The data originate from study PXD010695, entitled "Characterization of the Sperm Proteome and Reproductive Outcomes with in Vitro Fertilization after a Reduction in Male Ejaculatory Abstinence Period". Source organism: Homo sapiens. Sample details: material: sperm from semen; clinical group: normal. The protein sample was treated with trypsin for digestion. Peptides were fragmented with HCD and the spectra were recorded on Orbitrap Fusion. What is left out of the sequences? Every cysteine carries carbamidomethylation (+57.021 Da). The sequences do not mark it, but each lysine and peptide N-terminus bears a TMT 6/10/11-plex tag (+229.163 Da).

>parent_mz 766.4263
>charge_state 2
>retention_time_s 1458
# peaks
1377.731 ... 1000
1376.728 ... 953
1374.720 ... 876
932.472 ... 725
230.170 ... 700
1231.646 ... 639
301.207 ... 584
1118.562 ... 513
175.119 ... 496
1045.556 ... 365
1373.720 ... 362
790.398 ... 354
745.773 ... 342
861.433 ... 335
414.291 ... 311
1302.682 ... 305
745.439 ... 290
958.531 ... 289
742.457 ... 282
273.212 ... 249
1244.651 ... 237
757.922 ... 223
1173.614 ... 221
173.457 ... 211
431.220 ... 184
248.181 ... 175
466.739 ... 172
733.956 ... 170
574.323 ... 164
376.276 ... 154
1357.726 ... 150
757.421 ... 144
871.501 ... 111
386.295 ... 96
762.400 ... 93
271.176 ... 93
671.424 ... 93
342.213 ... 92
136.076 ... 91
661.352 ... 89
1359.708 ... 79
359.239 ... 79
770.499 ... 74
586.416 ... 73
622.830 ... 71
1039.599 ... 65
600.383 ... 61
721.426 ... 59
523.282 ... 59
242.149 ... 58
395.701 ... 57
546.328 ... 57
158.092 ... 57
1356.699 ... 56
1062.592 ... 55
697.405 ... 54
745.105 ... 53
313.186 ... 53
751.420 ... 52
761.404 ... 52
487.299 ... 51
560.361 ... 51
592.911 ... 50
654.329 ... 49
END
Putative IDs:
- ALCSEAALQAIR (99%)
Modified residues: only the fixed ones
Formula: C62[13C]4H115N18[15N]O20S
Theoretical neutral mass: 1530.8391 Da
Error: -0.7 ppm
Matched intensity: 56%
Bond coverage: 11 of 11
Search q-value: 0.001
Protein: Transitional endoplasmic reticulum ATPase (VCP, P55072)
Precursor neutral mass: 1530.838 Da
Termini: one end was not made by the enzyme
What each peak is:
b7	932.472
whole tag	230.170
y11	1231.646
b1	301.207
y10	1118.562
y1	175.119
b8	1045.556
b5	790.398
b6	861.433
b2	414.291
y9	958.531
y7	742.457
a1	273.212
b10	1244.651
p-H2O 2+ isotope	757.922
b9	1173.614
b3	574.323
b11	1357.726
p-H2O 2+	757.421
y8	871.501
a2	386.295
a5	762.400
y2-NH3	271.176
y6	671.424
y3-NH3	342.213
b4	661.352
y3	359.239
y5	600.383
int LQ	242.149
a3	546.328
y1-NH3	158.092
int ALQ	313.186
y4	487.299